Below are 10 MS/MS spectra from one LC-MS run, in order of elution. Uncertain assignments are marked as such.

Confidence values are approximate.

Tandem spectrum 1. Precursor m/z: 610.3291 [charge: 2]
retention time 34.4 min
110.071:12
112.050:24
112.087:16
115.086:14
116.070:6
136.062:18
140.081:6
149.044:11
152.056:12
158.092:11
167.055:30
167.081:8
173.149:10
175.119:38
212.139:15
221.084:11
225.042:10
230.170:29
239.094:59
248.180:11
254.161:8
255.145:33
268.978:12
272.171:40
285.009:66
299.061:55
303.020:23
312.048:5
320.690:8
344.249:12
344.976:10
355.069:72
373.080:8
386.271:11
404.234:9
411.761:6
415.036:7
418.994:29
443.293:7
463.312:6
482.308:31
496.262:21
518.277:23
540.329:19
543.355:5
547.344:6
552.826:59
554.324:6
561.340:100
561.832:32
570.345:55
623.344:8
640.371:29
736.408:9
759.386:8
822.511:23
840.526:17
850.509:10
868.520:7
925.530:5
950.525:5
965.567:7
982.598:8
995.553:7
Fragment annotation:
175.119	y1
272.171	y2
482.308	y4
386.271	b1
443.293	b2
158.092	y1-NH3
254.161	y2-H2O
255.145	y2-NH3
736.408	y7-H3PO4
554.324	b3-NH3
640.371	b4-H3PO4
320.690	b4-H3PO4²⁺
850.509	b6-H3PO4
543.355	a3
561.340	precursor-H3PO4²⁺
112.087	imm R-NH3
230.170	cleaved tag
ID: (+229.16)-RGQS(+79.97)PLPR (prob. 0.99)
Protein: U6 snRNA phosphodiesterase 1 (USB1, Q9BQ65)
Position in protein: 33-40

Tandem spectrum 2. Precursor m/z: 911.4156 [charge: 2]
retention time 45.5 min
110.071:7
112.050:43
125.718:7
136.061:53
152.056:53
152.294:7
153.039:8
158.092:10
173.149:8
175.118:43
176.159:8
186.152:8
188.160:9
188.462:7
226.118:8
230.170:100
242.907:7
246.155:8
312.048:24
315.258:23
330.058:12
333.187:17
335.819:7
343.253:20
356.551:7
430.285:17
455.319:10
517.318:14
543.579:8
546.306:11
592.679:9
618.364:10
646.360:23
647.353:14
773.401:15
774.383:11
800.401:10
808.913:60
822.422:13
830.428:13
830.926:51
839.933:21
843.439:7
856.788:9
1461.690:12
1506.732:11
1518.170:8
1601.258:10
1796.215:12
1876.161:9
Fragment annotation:
175.118	y1
246.155	y2
333.187	y3
343.253	b1
430.285	b2
517.318	b3
646.360	b4
158.092	y1-NH3
843.439	b6-CH4SO
315.258	a1
618.364	a4
230.170	cleaved tag
ID: (+229.16)-LSSEM(+15.99)NTS(+79.97)TVNSAR (prob. 0.60); or (+229.16)-LSSEM(+15.99)NT(+79.97)STVNSAR (prob. 0.30); or (+229.16)-LSSEM(+15.99)NTST(+79.97)VNSAR (prob. 0.05)
Protein: Lamin-B1 (LMNB1, P20700)
Position in protein: 277-290

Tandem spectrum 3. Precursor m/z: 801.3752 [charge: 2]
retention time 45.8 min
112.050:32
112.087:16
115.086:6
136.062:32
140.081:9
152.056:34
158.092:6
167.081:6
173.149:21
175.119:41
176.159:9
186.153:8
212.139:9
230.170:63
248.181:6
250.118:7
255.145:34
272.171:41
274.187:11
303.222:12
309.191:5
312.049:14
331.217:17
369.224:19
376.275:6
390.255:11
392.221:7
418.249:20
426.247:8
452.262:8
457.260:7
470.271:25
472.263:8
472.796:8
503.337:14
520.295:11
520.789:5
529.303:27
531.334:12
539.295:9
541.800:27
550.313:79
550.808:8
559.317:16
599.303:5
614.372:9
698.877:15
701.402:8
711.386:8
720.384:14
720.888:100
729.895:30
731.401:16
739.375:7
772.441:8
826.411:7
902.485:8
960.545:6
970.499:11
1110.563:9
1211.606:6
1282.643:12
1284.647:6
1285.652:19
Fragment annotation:
175.119	y1
272.171	y2
470.271	y4
331.217	b1
418.249	b2
531.334	b3
158.092	y1-NH3
255.145	y2-NH3
452.262	y4-H2O
539.295	y5-H3PO4
739.375	y7-H3PO4
826.411	y8-H3PO4
614.372	b4-CH4SO
701.402	b5-CH4SO
772.441	b6-CH4SO
303.222	a1
390.255	a2
503.337	a3
112.087	imm R-NH3
230.170	cleaved tag
ID: (+229.16)-TSLM(+15.99)SAES(+79.97)PTPR (prob. 0.90); or (+229.16)-TSLM(+15.99)SAESPT(+79.97)PR (prob. 0.05)
Protein: Presenilin-2 (PSEN2, P49810)
Position in protein: 18-29

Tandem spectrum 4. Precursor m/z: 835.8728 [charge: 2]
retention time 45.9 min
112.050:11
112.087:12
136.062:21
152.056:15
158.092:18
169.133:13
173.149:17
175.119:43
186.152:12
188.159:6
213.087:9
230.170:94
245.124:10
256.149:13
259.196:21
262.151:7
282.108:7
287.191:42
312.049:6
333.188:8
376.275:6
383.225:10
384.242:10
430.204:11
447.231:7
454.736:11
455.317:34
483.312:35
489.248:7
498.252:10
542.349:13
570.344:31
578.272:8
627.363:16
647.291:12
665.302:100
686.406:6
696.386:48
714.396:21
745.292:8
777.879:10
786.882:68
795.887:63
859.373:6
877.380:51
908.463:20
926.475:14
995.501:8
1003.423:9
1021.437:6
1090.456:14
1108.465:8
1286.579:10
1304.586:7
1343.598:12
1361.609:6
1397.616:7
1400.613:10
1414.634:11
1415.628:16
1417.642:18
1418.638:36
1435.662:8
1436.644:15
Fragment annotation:
175.119	y1
262.151	y2
333.188	y3
447.231	y4
578.272	y5
665.302	y6
877.380	y8
287.191	b1
384.242	b2
483.312	b3
570.344	b4
627.363	b5
158.092	y1-NH3
245.124	y2-NH3
430.204	y4-NH3
647.291	y6-H2O
859.373	y8-H2O
1003.423	y10-H3PO4
1090.456	y11-H3PO4
1286.579	y13-H3PO4
696.386	b6-H3PO4
908.463	b8-H3PO4
995.501	b9-H3PO4
259.196	a1
455.317	a3
542.349	a4
786.882	precursor-H3PO4²⁺
213.087	int(PD)
112.087	imm R-NH3
230.170	cleaved tag
ID: (+229.16)-GPVSGS(+79.97)PDSMNASR (prob. 0.98)
Protein: Inhibitor of nuclear factor kappa-B kinase subunit beta (IKBKB, O14920)
Position in protein: 667-680

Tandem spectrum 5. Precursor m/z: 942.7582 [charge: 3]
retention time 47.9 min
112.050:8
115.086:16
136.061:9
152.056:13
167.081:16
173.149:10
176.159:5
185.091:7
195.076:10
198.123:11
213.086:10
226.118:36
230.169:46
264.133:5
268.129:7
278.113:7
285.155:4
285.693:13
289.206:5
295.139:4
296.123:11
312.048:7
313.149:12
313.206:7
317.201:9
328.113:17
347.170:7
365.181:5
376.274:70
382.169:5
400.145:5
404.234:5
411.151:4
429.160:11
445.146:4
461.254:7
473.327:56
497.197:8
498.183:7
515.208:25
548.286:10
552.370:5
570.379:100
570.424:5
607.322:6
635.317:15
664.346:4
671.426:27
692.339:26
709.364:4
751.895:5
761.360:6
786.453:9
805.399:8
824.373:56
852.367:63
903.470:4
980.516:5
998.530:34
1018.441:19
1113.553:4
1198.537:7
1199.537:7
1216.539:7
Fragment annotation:
376.274	y1
473.327	y2
570.379	y3
285.693	y3²⁺
671.426	y4
786.453	y5
998.530	y7
1113.553	y8
317.201	b1
404.234	b2
461.254	b3
548.286	b4
635.317	b5
692.339	b6
852.367	b7
552.370	y3-H2O
980.516	y7-H2O
1018.441	b9-H3PO4
1216.539	b11-H3PO4
289.206	a1
607.322	a5
664.346	a6
824.373	a7
185.091	int(DP-CO)
198.123	int(PQ-CO)
213.086	int(DP)
226.118	int(PQ)
295.139	int(PQS-H2O)
313.149	int(PQS)
328.113	int(DPD)
429.160	int(PDDT)
515.208	int(PQSSD)
230.169	cleaved tag
ID: (+229.16)-SSGSSGC(+57.02)PS(+79.97)PTPQSSDPDDTPPK(+229.16) (prob. 0.75); or (+229.16)-SSGSSGC(+57.02)PSPT(+79.97)PQSSDPDDTPPK(+229.16) (prob. 0.15)
Protein: Chromobox protein homolog 6 (CBX6, O95503)
Position in protein: 272-294

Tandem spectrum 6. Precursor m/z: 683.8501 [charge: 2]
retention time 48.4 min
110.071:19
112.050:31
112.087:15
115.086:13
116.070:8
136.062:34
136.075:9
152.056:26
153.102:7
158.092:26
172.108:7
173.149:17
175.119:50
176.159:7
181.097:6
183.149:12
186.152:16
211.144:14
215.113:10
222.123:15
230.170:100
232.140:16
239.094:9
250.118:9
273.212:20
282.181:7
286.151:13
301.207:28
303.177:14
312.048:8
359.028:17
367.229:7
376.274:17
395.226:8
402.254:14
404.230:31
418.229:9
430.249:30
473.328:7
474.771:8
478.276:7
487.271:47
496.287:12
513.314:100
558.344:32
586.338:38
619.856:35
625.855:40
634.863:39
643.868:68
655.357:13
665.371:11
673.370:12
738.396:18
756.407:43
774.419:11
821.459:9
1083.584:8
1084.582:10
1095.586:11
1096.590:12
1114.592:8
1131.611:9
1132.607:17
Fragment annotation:
175.119	y1
232.140	y2
303.177	y3
513.314	y5
301.207	b1
430.249	b2
487.271	b3
586.338	b4
673.370	b5
158.092	y1-NH3
215.113	y2-NH3
286.151	y3-NH3
496.287	y5-NH3
655.357	b5-H2O
756.407	b6-H3PO4
273.212	a1
402.254	a2
558.344	a4
634.863	precursor-H3PO4²⁺
282.181	int(PLA)
112.087	imm R-NH3
230.170	cleaved tag
ID: (+229.16)-AEGVST(+79.97)PLAGR (prob. 0.95)
Protein: Protein PML (PML, P29590)
Position in protein: 862-872

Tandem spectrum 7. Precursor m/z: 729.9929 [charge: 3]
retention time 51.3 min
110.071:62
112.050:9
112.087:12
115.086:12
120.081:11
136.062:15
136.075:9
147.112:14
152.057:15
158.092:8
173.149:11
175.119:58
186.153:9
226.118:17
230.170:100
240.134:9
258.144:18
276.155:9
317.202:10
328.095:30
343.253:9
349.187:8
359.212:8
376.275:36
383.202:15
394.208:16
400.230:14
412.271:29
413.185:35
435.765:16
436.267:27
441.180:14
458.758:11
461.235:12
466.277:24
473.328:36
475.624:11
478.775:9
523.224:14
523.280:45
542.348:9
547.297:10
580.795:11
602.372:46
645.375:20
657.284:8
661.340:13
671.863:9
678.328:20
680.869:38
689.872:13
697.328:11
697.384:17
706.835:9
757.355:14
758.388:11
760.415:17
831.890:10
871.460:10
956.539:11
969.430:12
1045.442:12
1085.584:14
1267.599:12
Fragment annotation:
175.119	y1
400.230	y3
547.297	y4
661.340	y5
760.415	y6
458.758	y7²⁺
523.280	y8²⁺
580.795	y9²⁺
706.835	y11²⁺
317.202	b1
158.092	y1-NH3
383.202	y3-NH3
678.328	b4-H3PO4
1045.442	b7-H3PO4
523.224	b7-H3PO4²⁺
697.328	precursor-H3PO4³⁺
110.071	imm H
112.087	imm R-NH3
120.081	imm F
136.075	imm Y
230.170	cleaved tag
ID: (+229.16)-SYS(+79.97)EHDDERVNFPQR (prob. 0.85); or (+229.16)-S(+79.97)YSEHDDERVNFPQR (prob. 0.10)
Protein: Nuclear RNA export factor 1 (NXF1, Q9UBU9)
Position in protein: 7-21

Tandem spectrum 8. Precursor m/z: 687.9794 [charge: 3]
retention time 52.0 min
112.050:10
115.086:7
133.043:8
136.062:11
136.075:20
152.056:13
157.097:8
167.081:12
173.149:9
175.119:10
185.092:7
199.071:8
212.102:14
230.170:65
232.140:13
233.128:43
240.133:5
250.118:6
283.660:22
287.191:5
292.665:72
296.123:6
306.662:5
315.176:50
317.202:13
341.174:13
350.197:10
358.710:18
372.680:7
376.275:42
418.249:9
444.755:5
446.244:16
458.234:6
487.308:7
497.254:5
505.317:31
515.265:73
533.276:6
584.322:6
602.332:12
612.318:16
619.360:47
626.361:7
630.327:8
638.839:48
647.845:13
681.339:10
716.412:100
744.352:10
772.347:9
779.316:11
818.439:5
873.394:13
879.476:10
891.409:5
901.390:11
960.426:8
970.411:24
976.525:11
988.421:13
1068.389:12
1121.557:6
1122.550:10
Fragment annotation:
376.275	y1
505.317	y2
619.360	y3
716.412	y4
358.710	y4²⁺
879.476	y5
976.525	y6
317.202	b1
446.244	b2
487.308	y2-H2O
602.332	y3-NH3
350.197	y4-NH3²⁺
515.265	b3-H3PO4
612.318	b4-H3PO4
772.347	b5-H3PO4
901.390	b6-H3PO4
988.421	b7-H3PO4
1068.389	b7-H2O
418.249	a2
157.097	int(SP-CO)
167.081	int(SP-H2O)
185.092	int(SP)
212.102	int(PN)
133.043	imm C(cam)
136.075	imm Y
230.170	cleaved tag
ID: (+229.16)-SES(+79.97)PC(+57.02)ESPYPNEK(+229.16) (prob. 0.90); or (+229.16)-SESPC(+57.02)ES(+79.97)PYPNEK(+229.16) (prob. 0.05)
Protein: THO complex subunit 2 (THOC2, Q8NI27)
Position in protein: 1514-1526

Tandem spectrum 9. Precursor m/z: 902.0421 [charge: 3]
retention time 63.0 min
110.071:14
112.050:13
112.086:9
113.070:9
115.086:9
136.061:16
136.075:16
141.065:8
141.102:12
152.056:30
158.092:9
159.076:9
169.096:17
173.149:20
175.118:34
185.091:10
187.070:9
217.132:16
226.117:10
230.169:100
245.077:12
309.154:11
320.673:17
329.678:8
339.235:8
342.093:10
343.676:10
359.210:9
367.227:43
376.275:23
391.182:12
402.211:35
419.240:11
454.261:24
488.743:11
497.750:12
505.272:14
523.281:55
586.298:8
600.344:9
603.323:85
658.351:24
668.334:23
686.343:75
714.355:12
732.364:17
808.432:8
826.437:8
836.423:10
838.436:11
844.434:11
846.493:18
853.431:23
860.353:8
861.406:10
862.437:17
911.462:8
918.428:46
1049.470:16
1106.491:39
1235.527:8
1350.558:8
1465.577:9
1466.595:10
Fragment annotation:
175.118	y1
419.240	y3
603.323	y5
732.364	y6
861.406	y7
918.428	y8
1049.470	y9
1106.491	y10
1235.527	y11
1350.558	y12
1465.577	y13
367.227	b1
454.261	b2
158.092	y1-NH3
402.211	y3-NH3
586.298	y5-NH3
714.355	y6-H2O
523.281	b3-H3PO4
686.343	b4-H3PO4
343.676	b4-H3PO4²⁺
911.462	b7-H3PO4
339.235	a1
141.065	int(GT-H2O)
141.102	int(PA-CO)
159.076	int(GT)
169.096	int(PA)
185.091	int(PS)
187.070	int(EG)
226.117	int(PAG)
245.077	int(ED)
110.071	imm H
112.086	imm R-NH3
136.075	imm Y
230.169	cleaved tag
ID: (+229.16)-HSS(+79.97)YPAGTEDDEGMGEEPSPFR (prob. 0.95)
Protein: Bcl2-associated agonist of cell death (BAD, Q92934)
Position in protein: 73-94

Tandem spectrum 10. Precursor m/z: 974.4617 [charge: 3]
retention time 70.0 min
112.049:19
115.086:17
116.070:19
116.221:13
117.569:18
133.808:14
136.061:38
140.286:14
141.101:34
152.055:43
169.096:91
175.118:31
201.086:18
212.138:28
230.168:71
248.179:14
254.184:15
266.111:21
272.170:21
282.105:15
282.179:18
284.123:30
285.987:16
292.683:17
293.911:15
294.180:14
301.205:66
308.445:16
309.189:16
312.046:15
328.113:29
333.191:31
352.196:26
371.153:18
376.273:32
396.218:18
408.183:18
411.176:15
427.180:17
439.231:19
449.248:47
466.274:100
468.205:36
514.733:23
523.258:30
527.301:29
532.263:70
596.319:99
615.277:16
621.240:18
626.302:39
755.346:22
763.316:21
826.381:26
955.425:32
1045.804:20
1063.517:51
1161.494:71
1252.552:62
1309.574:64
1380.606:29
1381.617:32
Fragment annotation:
175.118	y1
272.170	y2
466.274	y4
626.302	y5
755.346	y6
826.381	y7
955.425	y8
1252.552	y11
1309.574	y12
1380.606	y13
301.205	b1
527.301	b3
1161.494	b9
352.196	y3-NH3
449.248	y4-NH3
596.319	b4-H3PO4
1063.517	b9-H3PO4
141.101	int(PA-CO)
169.096	int(PA)
201.086	int(AE)
282.179	int(PAL)
284.123	int(ADP)
371.153	int(PSAD)
427.180	int(PAEE)
468.205	int(PPSAD)
230.168	cleaved tag
1381.617	y13+i
ID: (+229.16)-APES(+79.97)PPSADPALVAGPAEEAEC(+57.02)PPPR (prob. 0.98)
Protein: DNA-directed RNA polymerase II subunit GRINL1A, isoforms 4/5 (POLR2M, Q6EEV4)
Position in protein: 7-32

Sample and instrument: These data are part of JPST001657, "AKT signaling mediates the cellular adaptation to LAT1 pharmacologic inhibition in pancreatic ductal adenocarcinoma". The sample was taken from Homo sapiens. Enzymatic digestion was performed using trypsin. Note that the instrument was Q Exactive.